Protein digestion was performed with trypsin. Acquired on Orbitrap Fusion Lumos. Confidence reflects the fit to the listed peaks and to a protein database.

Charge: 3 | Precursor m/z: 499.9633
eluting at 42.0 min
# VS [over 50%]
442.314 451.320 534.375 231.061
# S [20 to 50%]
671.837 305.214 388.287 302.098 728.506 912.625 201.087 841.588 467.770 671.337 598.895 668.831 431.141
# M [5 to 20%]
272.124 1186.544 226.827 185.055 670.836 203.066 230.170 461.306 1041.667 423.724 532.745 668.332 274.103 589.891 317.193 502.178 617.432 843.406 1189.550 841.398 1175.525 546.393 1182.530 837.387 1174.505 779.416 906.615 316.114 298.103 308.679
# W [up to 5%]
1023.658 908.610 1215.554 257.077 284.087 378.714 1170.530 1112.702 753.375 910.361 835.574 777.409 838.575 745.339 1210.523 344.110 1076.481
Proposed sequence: DDAEALK[+304.2071]K[+304.2071]
ID confidence: near certain, 99%
Modified residues: a TMTpro tag on K7 and a TMTpro tag on K8
Chemical formula: C53[13C]14H114N12[15N]4O21
Monoisotopic mass: 1496.8696 Da
Explained intensity: 52%
Bond coverage: 6 of 7
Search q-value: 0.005
Measured neutral mass: 1496.868 Da
Order taken from the database: none
Identified fragments: [(201.087, "int(AE)"), (203.066, "a2"), (231.061, "b2"), (272.124, "int(AEA)"), (274.103, "a3"), (284.087, "b3-H2O"), (298.103, "int(DAE-H2O)"), (302.098, "b3"), (305.214, "whole tag"), (316.114, "int(DAE)"), (431.141, "b4"), (442.314, "y2^2+"), (451.320, "y1"), (502.178, "b5"), (534.375, "y4^2+"), (546.393, "int(LK[+304.2071])"), (589.891, "y5-H2O^2+"), (598.895, "y5^2+"), (617.432, "int(ALK[+304.2071])")]